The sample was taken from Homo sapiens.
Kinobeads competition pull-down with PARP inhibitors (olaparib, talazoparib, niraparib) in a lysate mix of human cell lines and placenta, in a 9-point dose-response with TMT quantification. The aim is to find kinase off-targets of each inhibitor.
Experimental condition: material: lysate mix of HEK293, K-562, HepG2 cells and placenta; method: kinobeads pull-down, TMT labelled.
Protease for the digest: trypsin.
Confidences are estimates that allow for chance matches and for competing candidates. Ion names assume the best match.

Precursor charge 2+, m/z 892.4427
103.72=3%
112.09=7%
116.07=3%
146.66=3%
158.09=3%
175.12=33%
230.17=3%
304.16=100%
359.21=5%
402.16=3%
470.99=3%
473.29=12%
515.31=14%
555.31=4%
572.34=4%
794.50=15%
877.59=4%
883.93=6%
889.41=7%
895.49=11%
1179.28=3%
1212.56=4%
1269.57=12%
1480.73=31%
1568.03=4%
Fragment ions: y1 (175.12); y2 (304.16); y8 (889.41); y11 (1212.56); y12 (1269.57); b1 (359.21); b2 (515.31); b3 (572.34); b6 (895.49); b12 (1480.73); y1-NH3 (158.09); y3-NH3 (402.16); b3-NH3 (555.31); p-NH3++ (883.93); Imm-R-NH3 (112.09); cleaved tag (230.17)
Proposed peptides: {"[TMT6plex]-ERGPPEGGLNEDER": "fairly confident, 90%"}
Modified residues: a TMT 6/10/11-plex tag on the N-terminus
Elemental formula: C70[13C]4H119N22[15N]O28
Error: +0.5 ppm
Explained intensity: 83%
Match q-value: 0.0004
Protein: Tyrosine-protein kinase ABL1 (ABL1, P00519)
Protein positions: 576-589
Protein's organism: Homo sapiens
Observed mass: 1782.871 Da
Residues the ladder does not order: P4-E6, G7-D12